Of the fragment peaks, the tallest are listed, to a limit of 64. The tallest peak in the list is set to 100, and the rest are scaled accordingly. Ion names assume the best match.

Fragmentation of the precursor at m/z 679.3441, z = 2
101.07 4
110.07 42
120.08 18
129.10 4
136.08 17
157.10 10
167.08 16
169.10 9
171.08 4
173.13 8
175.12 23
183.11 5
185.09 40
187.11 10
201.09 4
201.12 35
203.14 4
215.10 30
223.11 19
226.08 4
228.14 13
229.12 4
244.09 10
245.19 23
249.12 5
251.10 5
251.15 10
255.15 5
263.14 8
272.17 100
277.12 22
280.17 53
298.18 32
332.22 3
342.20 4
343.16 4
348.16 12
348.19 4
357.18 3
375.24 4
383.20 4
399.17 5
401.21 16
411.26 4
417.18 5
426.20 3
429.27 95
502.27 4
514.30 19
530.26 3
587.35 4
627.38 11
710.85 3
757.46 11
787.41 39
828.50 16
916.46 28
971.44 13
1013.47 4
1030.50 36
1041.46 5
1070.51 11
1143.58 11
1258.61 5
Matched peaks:
y2: 272.17
y6: 787.41
y8: 1030.50
b2: 215.10
y7: 916.46
y1: 175.12
y4: 514.30
y3: 401.21
y9: 1143.58
y5: 627.38
a2: 187.11
y10: 1258.61
y2-17: 255.15
int. DIN: 343.16
y3-18: 383.20
y8-17: 1013.47
int. INE: 357.18
Candidate: VDINEC[+57.0215]LLEPR
Match probability: 99%
Other possibilities: n/a
Mass error: +2.1 ppm | Intensity explained: 35% | Bonds covered: 10 of 10 | Species: Homo sapiens | Neutral mass: 1356.674 Da | Specificity: one end was not made by the enzyme | Residues whose order the peaks leave open: none

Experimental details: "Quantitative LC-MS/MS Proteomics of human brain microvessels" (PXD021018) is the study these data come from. The specimen is from Homo sapiens. Label-free quantitative proteomics of microvessels isolated from human brain samples to measure drug-metabolizing enzymes, transporters and other proteins for use in physiologically based pharmacokinetic models. The samples are individual donor brains. The sample: material: brain microvessels; extract: tryptic peptides (FASP). enzyme=trypsin. Mass spectrometer Q Exactive HF, fragmentation HCD.